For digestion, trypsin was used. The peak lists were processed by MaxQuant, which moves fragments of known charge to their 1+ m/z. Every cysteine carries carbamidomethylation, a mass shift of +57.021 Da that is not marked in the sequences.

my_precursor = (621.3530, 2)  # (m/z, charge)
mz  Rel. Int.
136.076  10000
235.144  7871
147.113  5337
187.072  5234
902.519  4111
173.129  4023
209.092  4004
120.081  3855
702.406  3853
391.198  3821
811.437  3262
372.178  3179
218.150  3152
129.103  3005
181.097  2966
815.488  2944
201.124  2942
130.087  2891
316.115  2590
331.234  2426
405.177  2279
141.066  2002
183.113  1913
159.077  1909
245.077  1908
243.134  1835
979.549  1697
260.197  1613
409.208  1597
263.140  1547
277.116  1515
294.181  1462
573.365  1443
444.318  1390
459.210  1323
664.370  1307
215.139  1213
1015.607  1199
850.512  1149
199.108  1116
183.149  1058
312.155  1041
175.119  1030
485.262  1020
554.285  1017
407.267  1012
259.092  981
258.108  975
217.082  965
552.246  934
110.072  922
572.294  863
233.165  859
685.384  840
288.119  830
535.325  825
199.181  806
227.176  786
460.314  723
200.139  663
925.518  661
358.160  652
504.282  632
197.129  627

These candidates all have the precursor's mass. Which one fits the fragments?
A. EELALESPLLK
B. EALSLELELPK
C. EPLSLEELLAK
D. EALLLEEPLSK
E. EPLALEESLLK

Candidate C: EPLSLEELLAK. Matching the b and y ions to the spectrum gives 4 for A, 1 for B, 9 for C, 1 for D and 5 for E.

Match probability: 0.99
Peak annotations: y1-H2O+ 129.103; y1-NH3+ 130.087; y1+ 147.113; a2+ 199.108; y2-H2O+ 200.139; y2-NH3+ 201.124; b2-H2O+ 209.092; y2+ 218.150; y3+ 331.234; internal-LEE 372.178; b4-H2O+ 409.208; y4+ 444.318; internal-SLEE 459.210; internal-LEEL 485.262; y5+ 573.365; y6-NH3+ 685.384; y6+ 702.406; y7+ 815.488; y8+ 902.519; y9+ 1015.607